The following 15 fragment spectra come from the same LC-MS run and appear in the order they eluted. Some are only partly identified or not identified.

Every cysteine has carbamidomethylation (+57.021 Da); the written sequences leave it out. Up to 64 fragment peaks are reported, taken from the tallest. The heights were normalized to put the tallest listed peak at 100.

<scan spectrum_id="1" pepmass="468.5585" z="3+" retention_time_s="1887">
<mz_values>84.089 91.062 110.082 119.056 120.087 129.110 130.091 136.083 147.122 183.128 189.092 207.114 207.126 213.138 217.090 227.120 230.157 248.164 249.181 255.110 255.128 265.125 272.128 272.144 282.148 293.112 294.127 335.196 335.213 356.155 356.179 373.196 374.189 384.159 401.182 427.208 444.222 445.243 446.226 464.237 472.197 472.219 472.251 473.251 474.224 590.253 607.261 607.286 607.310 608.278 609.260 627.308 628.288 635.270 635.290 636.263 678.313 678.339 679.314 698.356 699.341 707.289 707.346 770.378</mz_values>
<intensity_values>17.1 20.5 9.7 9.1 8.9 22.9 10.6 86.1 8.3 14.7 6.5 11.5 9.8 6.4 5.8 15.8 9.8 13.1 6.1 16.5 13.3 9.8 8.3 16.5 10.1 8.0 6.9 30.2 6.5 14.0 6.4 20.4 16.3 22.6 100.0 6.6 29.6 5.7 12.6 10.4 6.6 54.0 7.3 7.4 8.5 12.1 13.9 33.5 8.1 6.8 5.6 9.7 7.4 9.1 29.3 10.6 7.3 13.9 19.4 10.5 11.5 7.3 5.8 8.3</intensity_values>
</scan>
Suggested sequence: RDEAYAAYESTK (0.99)
Chemical formula: C60H90N16O23
Calculated monoisotopic mass: 1402.6365 Da
Backbone bonds with an ion: 9 of 11
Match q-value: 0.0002
Residues the ladder does not order: R1-D2, T11-K12
Ions assigned: y(2) = 248.164 | b(2)-NH3 = 255.110 | b(2) = 272.144 | y(3) = 335.196 | b(3)-NH3 = 384.159 | b(3) = 401.182 | a(4) = 444.222 | y(4)-H2O = 446.226 | y(4) = 464.237 | b(4) = 472.219 | a(5) = 607.286 | y(5) = 627.308 | b(5) = 635.290 | y(6) = 698.356

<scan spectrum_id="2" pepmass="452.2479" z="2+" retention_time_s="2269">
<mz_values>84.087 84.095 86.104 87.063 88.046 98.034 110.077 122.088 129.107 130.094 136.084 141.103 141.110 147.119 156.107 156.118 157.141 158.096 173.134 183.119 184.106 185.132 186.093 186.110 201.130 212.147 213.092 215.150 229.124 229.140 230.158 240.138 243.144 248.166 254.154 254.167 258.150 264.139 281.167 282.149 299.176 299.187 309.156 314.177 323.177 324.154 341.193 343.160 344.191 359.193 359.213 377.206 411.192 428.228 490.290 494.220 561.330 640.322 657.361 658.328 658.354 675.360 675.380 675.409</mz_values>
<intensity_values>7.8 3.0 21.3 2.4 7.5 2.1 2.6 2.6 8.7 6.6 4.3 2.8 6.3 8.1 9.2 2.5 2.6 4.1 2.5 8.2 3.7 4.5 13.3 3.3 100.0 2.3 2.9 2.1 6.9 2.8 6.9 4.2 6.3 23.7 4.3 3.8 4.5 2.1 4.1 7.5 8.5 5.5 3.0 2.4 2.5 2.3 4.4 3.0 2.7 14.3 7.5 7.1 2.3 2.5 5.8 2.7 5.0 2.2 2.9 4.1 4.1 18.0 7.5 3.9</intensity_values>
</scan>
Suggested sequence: DINALETK (0.90)
Chemical formula: C38H66N10O15
Calculated monoisotopic mass: 902.4709 Da
Backbone bonds with an ion: 5 of 7
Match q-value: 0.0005
Residues the ladder does not order: D1-I2, T7-K8
Ions assigned: b(2) = 229.124 | y(2) = 248.166 | y(5)++ = 281.167 | b(3) = 343.160 | y(3)-H2O = 359.193 | y(3) = 377.206 | y(4) = 490.290 | y(5) = 561.330 | y(6)-H2O = 657.361 | y(6)-NH3 = 658.354 | y(6) = 675.360

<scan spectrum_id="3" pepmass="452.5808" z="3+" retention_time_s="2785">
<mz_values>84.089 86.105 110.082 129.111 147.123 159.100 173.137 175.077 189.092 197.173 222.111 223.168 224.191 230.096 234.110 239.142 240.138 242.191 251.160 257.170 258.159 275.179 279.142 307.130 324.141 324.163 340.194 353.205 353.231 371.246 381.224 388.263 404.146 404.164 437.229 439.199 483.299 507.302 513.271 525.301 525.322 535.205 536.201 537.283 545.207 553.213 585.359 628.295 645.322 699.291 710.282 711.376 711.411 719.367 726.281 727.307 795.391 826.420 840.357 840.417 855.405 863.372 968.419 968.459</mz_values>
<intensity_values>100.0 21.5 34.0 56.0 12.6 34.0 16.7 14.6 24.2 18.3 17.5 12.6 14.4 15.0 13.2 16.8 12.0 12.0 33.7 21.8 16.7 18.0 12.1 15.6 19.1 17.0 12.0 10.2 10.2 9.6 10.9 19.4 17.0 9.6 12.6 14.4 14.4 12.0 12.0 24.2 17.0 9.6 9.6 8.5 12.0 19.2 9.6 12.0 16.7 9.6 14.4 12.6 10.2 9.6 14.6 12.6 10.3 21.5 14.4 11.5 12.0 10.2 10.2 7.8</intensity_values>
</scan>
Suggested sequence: KLSSNDWHIQK (0.90)
Chemical formula: C60H94N18O18
Calculated monoisotopic mass: 1354.6993 Da
Backbone bonds with an ion: 4 of 10
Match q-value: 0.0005
Residues the ladder does not order: K1-N5, I9-K11
Ions assigned: y(3) = 388.263 | y(4)-H2O = 507.302 | b(5)-NH3 = 513.271 | y(4) = 525.322 | b(6)-NH3 = 628.295 | b(6) = 645.322 | y(6) = 826.420 | b(8) = 968.459

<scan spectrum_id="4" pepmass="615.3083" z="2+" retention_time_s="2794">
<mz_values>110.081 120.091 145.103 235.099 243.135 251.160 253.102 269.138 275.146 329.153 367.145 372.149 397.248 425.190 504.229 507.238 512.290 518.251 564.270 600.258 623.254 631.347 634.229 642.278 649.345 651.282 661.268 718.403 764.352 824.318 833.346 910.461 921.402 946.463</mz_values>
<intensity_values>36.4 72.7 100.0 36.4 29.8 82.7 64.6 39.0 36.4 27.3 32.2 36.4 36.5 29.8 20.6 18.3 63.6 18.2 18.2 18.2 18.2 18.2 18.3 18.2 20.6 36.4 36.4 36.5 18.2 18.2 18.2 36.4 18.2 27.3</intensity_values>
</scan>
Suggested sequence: TAFFNHDHLK (0.90)
Chemical formula: C57H80N16O15
Calculated monoisotopic mass: 1228.5989 Da
Backbone bonds with an ion: 4 of 9
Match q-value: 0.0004
Residues the ladder does not order: T1-F3, F4-N5, H8-K10
Ions assigned: y(3) = 397.248 | y(4) = 512.290 | y(5) = 649.345 | b(7) = 833.346 | y(7) = 910.461

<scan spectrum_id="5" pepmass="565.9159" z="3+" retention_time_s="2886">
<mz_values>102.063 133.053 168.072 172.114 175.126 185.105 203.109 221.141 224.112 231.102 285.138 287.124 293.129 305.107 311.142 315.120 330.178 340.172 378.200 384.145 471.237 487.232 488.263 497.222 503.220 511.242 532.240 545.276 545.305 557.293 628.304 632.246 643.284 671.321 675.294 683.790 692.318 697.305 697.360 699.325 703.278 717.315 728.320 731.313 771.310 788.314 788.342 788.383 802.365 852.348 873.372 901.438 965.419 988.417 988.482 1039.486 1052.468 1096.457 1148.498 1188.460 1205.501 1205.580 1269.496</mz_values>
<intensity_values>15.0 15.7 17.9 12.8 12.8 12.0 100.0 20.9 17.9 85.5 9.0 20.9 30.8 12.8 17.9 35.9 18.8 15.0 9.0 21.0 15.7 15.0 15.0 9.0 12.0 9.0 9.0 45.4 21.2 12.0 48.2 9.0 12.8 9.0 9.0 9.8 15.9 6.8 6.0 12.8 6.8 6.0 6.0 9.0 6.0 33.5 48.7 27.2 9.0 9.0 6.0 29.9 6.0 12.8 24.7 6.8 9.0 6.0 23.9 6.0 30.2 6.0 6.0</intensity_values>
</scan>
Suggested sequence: TEVPGCSLCM(+15.99)GNQAR (0.90)
Chemical formula: C65H110N22O25S3
Calculated monoisotopic mass: 1694.7175 Da
Backbone bonds with an ion: 8 of 14
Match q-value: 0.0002
Residues the ladder does not order: T1-V3, G5-C6, N12-R15
Ions assigned: y(4)-NH3 = 471.237 | y(4) = 488.263 | y(5) = 545.276 | y(6)-NH3 = 675.294 | y(12)++ = 683.790 | y(6) = 692.318 | b(7) = 731.313 | y(7) = 852.348 | y(8)-CH4SO = 901.438 | y(8) = 965.419 | y(9) = 1052.468 | y(10)-CH4SO = 1148.498 | y(11) = 1269.496

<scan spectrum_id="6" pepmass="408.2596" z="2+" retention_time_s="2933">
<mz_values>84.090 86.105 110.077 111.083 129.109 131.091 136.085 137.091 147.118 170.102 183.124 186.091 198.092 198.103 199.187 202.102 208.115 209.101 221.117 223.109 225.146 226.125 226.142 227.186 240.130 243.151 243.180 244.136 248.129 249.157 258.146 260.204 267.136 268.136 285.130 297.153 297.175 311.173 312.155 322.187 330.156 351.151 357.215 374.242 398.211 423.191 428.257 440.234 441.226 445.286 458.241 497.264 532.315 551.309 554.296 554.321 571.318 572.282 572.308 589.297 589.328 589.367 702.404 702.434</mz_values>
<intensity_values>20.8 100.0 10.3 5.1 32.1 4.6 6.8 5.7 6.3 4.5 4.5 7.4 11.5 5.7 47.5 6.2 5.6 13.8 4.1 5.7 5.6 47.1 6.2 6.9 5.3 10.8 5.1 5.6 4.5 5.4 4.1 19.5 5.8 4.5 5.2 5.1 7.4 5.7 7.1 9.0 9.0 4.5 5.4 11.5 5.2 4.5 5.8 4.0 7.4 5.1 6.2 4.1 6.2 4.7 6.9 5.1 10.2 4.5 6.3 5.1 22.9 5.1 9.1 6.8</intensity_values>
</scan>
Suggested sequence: LLGSANKI (0.90)
Chemical formula: C36H66N10O11
Calculated monoisotopic mass: 814.4913 Da
Backbone bonds with an ion: 4 of 7
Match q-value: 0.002
Residues the ladder does not order: S4-A5, N6-I8
Ions assigned: y(5)-NH3++ = 258.146 | y(3)-NH3 = 357.215 | y(3) = 374.242 | y(4)-NH3 = 428.257 | y(5) = 532.315 | y(6)-H2O = 571.318 | y(6)-NH3 = 572.308 | y(6) = 589.328 | y(7) = 702.404

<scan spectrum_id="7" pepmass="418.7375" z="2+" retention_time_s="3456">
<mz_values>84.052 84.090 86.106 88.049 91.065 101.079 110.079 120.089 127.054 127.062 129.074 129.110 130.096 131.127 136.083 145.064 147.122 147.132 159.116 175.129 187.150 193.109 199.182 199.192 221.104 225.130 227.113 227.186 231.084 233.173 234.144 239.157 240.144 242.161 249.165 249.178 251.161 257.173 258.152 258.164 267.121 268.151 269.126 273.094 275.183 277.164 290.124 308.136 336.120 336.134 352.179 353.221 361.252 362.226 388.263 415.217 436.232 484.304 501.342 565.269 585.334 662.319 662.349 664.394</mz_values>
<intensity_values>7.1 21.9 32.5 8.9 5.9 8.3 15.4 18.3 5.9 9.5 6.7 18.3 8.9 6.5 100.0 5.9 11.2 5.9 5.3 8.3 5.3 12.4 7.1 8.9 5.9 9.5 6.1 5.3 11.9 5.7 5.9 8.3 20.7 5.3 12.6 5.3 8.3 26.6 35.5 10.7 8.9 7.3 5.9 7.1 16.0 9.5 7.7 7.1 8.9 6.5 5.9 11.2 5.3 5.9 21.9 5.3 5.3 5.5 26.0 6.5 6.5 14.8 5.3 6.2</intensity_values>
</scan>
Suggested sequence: DGYLLQK (0.80)
Ions assigned: b(3) = 336.120 | y(3) = 388.263 | y(4)-NH3 = 484.304 | y(4) = 501.342 | y(5) = 664.394

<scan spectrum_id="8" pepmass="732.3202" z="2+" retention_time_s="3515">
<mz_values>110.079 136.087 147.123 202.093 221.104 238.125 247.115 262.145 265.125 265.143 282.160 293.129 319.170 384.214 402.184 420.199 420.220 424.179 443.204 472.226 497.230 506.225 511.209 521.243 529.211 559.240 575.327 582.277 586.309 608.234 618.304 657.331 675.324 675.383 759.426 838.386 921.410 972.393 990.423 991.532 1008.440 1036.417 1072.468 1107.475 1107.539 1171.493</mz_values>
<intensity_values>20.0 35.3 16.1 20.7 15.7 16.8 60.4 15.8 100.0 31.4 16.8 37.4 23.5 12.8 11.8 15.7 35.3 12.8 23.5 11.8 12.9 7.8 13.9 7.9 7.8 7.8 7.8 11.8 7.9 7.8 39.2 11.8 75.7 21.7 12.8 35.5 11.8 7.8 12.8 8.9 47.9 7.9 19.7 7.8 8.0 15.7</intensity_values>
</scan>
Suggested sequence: EYVSM(+15.99)YGPTTGDK (0.90)
Chemical formula: C63H94N14O24S
Calculated monoisotopic mass: 1462.6286 Da
Backbone bonds with an ion: 3 of 12
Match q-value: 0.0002
Residues the ladder does not order: E1-M5, P8-K13
Ions assigned: b(5)-H2O = 608.234 | y(6) = 618.304 | y(7) = 675.324 | y(8) = 838.386

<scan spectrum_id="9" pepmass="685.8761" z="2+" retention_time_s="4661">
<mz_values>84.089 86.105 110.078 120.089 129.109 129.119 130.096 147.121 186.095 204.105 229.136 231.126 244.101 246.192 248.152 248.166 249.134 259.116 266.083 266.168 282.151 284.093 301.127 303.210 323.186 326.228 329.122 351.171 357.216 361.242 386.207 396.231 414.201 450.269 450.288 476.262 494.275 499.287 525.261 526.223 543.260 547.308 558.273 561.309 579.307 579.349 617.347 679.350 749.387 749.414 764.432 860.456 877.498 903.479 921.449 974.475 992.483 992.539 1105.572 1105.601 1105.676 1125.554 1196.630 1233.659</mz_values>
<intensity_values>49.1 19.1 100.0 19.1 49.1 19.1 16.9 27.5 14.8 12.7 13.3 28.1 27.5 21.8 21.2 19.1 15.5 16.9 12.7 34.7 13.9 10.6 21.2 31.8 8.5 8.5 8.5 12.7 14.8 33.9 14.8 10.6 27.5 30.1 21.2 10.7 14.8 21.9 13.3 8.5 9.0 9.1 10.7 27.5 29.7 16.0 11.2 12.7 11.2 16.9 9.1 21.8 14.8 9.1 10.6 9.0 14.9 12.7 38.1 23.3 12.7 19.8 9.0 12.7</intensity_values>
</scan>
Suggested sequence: HKLDQGIEFGVK (0.99)
Chemical formula: C62H99N17O18
Calculated monoisotopic mass: 1369.7354 Da
Backbone bonds with an ion: 8 of 11
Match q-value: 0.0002
Residues the ladder does not order: L3-D4, F9-G10, V11-K12
Ions assigned: b(2)-H2O = 248.152 | b(2)-NH3 = 249.134 | y(4) = 450.269 | b(4)-H2O = 476.262 | b(4) = 494.275 | y(5)-H2O = 561.309 | y(5) = 579.307 | y(11)++ = 617.347 | b(6) = 679.350 | y(7) = 749.414 | y(8)-NH3 = 860.456 | b(8)-H2O = 903.479 | y(9)-H2O = 974.475 | y(10) = 1105.601 | b(10) = 1125.554

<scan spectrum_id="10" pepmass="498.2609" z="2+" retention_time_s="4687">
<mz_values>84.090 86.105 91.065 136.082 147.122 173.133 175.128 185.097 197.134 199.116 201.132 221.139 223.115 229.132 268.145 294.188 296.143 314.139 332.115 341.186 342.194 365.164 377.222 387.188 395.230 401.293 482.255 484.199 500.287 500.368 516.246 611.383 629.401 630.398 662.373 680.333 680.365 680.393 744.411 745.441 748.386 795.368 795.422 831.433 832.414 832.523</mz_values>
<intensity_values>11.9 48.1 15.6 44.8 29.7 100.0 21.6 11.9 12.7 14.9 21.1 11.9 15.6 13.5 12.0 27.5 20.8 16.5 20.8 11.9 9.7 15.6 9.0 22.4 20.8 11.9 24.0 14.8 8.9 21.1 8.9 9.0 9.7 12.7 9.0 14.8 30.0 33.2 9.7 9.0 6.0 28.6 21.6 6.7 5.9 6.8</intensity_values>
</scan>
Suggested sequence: SIDPTSTFK (0.90)
Chemical formula: C44H70N10O16
Calculated monoisotopic mass: 994.4971 Da
Backbone bonds with an ion: 3 of 8
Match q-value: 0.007
Residues the ladder does not order: S1-D3, P4-T5, T7-K9
Ions assigned: y(3)-H2O = 377.222 | y(3) = 395.230 | y(4) = 482.255 | y(6) = 680.365

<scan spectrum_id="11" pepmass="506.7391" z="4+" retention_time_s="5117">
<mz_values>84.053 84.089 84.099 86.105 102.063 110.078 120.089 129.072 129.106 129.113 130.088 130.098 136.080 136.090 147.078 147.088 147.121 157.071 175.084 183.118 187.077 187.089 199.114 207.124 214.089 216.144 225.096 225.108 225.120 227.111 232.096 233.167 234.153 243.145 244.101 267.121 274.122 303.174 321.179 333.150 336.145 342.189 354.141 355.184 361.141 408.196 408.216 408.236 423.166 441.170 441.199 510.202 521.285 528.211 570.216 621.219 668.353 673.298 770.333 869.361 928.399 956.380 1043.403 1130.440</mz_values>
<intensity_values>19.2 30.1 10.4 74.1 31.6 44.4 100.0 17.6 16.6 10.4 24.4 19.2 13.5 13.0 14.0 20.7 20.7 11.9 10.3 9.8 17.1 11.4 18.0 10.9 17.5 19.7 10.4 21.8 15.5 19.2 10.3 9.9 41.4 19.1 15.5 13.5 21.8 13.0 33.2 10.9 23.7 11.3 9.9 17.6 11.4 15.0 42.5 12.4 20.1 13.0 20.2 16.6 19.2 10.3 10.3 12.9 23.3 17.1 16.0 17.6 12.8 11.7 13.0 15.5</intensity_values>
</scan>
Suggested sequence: SSGELESHTDSPEFISSSK (0.90)
Chemical formula: C84H130N22O36
Calculated monoisotopic mass: 2022.9018 Da
Backbone bonds with an ion: 8 of 18
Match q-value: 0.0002
Residues the ladder does not order: S1-G3, L5-T9, D10-S11, P12-E13, S17-K19
Ions assigned: y(1)-NH3 = 130.088 | a(2) = 147.078 | b(3) = 232.096 | y(3) = 321.179 | b(4) = 361.141 | y(4) = 408.216 | y(5) = 521.285 | y(6) = 668.353 | b(9) = 928.399 | b(11) = 1130.440

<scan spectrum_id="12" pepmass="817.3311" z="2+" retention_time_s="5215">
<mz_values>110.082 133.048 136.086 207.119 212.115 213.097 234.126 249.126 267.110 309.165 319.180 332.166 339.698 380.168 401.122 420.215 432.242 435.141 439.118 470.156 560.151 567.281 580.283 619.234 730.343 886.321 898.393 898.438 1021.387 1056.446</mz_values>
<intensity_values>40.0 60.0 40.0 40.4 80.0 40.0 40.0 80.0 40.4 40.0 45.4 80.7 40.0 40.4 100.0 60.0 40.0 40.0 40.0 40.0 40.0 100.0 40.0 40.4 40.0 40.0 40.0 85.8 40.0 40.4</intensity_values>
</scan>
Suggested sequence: QECCSAPAYFTGDK (0.90)
Chemical formula: C68H100N18O25S2
Calculated monoisotopic mass: 1632.6548 Da
Backbone bonds with an ion: 4 of 13
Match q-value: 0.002
Residues the ladder does not order: Q1-A6, P7-A8, T11-K14
Ions assigned: y(4) = 420.215 | b(4)-H2O = 560.151 | y(5) = 567.281 | y(6) = 730.343 | b(8)-H2O = 886.321 | y(8) = 898.438

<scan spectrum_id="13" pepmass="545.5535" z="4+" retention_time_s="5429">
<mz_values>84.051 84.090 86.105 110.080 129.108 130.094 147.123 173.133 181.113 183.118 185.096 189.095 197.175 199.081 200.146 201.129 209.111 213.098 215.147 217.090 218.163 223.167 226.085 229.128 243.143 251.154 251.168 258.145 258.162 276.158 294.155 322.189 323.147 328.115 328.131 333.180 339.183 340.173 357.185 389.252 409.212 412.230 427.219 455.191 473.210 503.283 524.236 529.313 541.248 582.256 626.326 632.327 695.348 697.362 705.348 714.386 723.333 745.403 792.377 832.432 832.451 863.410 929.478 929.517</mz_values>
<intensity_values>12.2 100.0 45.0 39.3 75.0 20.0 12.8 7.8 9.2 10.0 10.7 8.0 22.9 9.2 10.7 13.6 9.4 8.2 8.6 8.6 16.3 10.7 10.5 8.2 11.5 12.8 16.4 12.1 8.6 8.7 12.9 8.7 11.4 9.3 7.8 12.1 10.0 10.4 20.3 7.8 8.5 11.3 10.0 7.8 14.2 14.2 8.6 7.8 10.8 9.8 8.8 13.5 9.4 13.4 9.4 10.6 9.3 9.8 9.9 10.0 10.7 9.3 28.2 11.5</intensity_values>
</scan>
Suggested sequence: KIDTANAHLSAKPSIENLEK (0.90)
Chemical formula: C94H159N27O32
Calculated monoisotopic mass: 2178.1644 Da
Backbone bonds with an ion: 7 of 19
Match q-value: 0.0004
Residues the ladder does not order: K1-A7, H8-K12, N17-L18, E19-K20
Ions assigned: y(4)-H2O++ = 243.143 | y(2)-H2O = 258.145 | y(2) = 276.158 | y(4) = 503.283 | b(6)-NH3 = 626.326 | y(5) = 632.327 | b(7)-NH3 = 697.362 | b(7) = 714.386 | y(6) = 745.403 | y(7) = 832.432 | y(8) = 929.478

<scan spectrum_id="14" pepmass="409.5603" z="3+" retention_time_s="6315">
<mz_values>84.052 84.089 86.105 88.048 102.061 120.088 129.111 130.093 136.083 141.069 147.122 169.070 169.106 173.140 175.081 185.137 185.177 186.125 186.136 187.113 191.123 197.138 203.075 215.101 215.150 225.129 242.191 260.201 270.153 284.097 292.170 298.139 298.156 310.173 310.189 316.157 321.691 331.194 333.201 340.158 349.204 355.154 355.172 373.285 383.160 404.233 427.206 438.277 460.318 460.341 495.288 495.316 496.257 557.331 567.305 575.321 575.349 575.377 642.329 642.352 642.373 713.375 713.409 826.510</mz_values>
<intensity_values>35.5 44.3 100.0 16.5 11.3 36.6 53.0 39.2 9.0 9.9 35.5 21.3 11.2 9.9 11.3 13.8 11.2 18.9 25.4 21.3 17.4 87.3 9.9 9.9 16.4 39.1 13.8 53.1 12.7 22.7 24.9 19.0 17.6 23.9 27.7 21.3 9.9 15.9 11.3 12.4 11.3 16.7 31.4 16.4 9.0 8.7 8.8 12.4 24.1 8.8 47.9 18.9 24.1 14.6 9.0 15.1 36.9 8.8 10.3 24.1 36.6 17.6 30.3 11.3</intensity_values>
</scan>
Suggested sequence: EGDVIAFGKYK (0.90)
Chemical formula: C57H87N13O17
Calculated monoisotopic mass: 1225.6343 Da
Backbone bonds with an ion: 5 of 10
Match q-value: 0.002
Residues the ladder does not order: E1-I5, Y10-K11
Ions assigned: y(2) = 310.173 | b(4)-H2O = 383.160 | y(3) = 438.277 | y(4) = 495.288 | y(5) = 642.352 | y(6) = 713.409

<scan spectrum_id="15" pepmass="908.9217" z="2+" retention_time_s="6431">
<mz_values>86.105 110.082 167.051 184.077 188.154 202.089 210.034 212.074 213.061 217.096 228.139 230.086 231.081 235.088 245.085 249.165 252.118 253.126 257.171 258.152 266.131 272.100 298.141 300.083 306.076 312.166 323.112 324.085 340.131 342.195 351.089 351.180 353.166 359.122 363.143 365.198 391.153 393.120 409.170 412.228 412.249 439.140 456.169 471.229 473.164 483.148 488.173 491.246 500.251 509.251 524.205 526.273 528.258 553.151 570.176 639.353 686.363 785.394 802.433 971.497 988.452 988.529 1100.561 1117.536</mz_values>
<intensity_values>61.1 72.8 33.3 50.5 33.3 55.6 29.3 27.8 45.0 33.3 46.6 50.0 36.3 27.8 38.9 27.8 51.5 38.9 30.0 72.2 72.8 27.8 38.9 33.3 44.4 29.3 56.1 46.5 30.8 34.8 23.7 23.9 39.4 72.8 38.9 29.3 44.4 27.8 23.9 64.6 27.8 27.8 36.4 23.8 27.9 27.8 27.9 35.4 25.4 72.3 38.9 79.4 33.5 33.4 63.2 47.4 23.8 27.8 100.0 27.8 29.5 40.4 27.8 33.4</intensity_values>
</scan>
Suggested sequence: NDENNLESVYINHQK (0.99)
Chemical formula: C76H117N23O29
Calculated monoisotopic mass: 1815.8388 Da
Backbone bonds with an ion: 7 of 14
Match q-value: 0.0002
Residues the ladder does not order: N1-E3, N5-E7, S8-V9, H13-K15
Ions assigned: b(3) = 359.122 | y(3) = 412.228 | b(4) = 473.164 | y(4)-NH3 = 509.251 | y(4) = 526.273 | int(YINH) = 528.258 | b(5)-NH3 = 570.176 | y(5) = 639.353 | y(6)-NH3 = 785.394 | y(6) = 802.433 | y(8)-NH3 = 971.497 | y(8) = 988.529

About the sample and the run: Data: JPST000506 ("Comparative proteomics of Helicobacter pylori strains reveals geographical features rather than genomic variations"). Conditions of this sample: organism: Helicobacter pylori. The proteins were cleaved with trypsin.